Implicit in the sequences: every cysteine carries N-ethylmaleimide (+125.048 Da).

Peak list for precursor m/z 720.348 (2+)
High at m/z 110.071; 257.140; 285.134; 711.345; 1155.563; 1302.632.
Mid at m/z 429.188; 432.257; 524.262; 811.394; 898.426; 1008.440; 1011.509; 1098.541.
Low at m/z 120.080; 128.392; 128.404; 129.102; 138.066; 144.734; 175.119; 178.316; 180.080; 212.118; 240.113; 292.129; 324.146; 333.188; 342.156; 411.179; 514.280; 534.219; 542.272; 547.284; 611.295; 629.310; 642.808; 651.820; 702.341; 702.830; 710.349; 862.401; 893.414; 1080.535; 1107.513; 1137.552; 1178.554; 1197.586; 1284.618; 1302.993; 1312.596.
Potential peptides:
1. HFGSISTYDVASR [confident]
Chemical formula: C63H94N18O21
Calculated monoisotopic mass: 1438.6841 Da
Intensity explained: 94%
Backbone bonds with an ion: 12 of 12
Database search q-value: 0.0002
Protein match: glycogenin glucosyltransferase (FGENESH: predicted gene_5.218, A0A0K3CE13)
Position in protein: 260-272
Precursor neutral mass: 1438.681 Da
Order not shown by the fragments: none
What each peak is:
110.07 immonium H
120.08 immonium F
175.12 y1
257.14 a2
285.13 b2
292.13 int(FGS)
324.15 b3-H2O
333.19 y3
342.16 b3
411.18 b4-H2O
429.19 b4
432.26 y4
514.28 a5
524.26 b5-H2O
542.27 b5
547.28 y5
611.30 b6-H2O
629.31 b6
642.81 y12-H2O++
651.82 y12++
710.35 y6
711.35 p-H2O++
811.39 y7
893.41 b8
898.43 y8
1008.44 b9
1011.51 y9
1080.54 y10-H2O
1098.54 y10
1107.51 b10
1137.55 y11-H2O
1155.56 y11
1178.55 b11
1284.62 y12-H2O
1302.63 y12

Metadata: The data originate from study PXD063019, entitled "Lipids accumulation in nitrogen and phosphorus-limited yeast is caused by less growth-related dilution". Organisms in this study: Yarrowia lipolytica and Rhodotorula toruloides. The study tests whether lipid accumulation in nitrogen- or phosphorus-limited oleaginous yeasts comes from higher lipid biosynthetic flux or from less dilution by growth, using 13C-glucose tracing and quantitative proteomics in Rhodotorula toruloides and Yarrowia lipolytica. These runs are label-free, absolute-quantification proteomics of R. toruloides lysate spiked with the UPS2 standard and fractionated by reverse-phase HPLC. Sample details: strain: IFO0880; material: cells; method: label-free data-dependent acquisition, Orbitrap Fusion Lumos. The protease used was trypsin. Fragment ions were generated by HCD.